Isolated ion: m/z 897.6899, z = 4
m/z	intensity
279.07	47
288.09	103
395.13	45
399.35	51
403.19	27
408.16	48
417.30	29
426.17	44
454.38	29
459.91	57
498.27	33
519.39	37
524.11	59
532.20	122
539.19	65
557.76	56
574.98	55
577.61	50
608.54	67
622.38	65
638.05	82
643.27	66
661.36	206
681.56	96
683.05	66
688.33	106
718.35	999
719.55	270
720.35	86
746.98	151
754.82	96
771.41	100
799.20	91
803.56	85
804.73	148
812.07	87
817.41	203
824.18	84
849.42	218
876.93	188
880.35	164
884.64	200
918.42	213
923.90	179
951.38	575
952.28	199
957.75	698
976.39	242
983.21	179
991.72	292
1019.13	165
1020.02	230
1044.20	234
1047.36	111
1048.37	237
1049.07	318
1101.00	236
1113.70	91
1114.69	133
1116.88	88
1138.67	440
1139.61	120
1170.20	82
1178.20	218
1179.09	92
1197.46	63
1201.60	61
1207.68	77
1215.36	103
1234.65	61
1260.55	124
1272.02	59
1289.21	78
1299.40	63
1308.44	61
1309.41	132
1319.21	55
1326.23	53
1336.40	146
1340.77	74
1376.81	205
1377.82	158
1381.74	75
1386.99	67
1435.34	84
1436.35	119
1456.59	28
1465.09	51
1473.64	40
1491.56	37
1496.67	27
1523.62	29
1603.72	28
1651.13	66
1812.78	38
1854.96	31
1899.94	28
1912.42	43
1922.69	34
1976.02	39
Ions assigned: none made
Rank 1: no confident match
Neutral mass: 3586.730 Da

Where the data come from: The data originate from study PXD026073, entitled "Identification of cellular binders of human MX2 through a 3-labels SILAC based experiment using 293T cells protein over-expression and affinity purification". Organism of origin: Homo sapiens. Recorded for this sample: strain: 293T; material: cell lysate; extract: streptavidin affinity purification. Proteolysis was carried out with trypsin. Data acquired on LTQ Orbitrap Velos. MS2 resolution: low (0.5 m/z tolerance).